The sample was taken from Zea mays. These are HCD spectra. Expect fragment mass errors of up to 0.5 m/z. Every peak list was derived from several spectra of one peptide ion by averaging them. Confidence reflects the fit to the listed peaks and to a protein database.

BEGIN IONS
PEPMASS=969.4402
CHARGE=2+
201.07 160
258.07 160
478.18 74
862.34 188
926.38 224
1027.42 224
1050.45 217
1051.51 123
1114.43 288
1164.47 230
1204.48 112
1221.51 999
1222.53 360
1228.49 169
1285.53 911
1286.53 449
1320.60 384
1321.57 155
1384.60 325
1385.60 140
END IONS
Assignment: MSSTFVGNSTSIQEM(ox)FR
Match confidence: 0.90
Matched intensity: 49%
Backbone bonds with an ion: 6 of 16
Order taken from the database: M1-F5, S11-R17
Fragment annotation:
y7+ 926.38
y8+ 1027.42
y9+ 1114.43
y10+ 1228.49
y11+ 1285.53
y12+ 1384.60
b2-H2O+ 201.07
y11+ M+1 1286.53
y12+ M+1 1385.60